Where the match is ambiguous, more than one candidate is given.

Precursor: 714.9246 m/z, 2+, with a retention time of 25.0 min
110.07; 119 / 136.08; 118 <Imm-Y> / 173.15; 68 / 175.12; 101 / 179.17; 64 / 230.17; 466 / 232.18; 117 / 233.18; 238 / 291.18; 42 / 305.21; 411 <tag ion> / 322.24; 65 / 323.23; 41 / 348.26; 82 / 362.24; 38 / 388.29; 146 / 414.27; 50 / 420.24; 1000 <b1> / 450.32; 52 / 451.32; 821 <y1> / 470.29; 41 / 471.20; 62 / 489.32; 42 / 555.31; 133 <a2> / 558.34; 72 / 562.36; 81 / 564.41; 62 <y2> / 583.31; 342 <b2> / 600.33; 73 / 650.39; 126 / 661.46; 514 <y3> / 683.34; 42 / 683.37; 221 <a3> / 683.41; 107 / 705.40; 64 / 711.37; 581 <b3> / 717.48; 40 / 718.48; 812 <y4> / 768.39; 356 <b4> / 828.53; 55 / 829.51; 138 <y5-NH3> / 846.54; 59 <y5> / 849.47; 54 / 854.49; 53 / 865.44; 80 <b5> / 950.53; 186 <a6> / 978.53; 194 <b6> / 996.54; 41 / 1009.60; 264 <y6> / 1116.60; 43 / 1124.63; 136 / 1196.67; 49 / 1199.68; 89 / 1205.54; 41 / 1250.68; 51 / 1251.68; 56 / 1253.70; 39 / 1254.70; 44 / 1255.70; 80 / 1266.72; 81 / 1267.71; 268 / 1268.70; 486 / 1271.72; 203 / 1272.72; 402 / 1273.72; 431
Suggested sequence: [TMTpro]-DYQGPLK[TMTpro]
Assignment confidence: almost certain
Not ruled out: nothing close
Modifications: a TMTpro tag on the N-terminus and a TMTpro tag on K7; Elemental formula: C53[13C]14H107N11[15N]4O18; Calculated mass: 1427.8270 Da; Precursor mass error: +5.4 ppm; Intensity explained: 55%; Source protein: ATP-citrate synthase (Acly, Q91V92); Protein's organism: Mus musculus; Stretches of unproven order: none

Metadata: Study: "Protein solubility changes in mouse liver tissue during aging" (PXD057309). The sample was taken from Mus musculus. Liver fractions run on short gels, in-gel trypsin digestion, TMT 18-plex labelling, pooled, basic pH reverse-phase offline fractionation, nano C18 acidic LC-MS/MS (90 min) in data-dependent HCD mode. Sample conditions: run type: fraction series; material: liver; fraction: 40. Digestion was done with trypsin. The peptide ions were fragmented by HCD; the mass spectrometer was Orbitrap Exploris 480.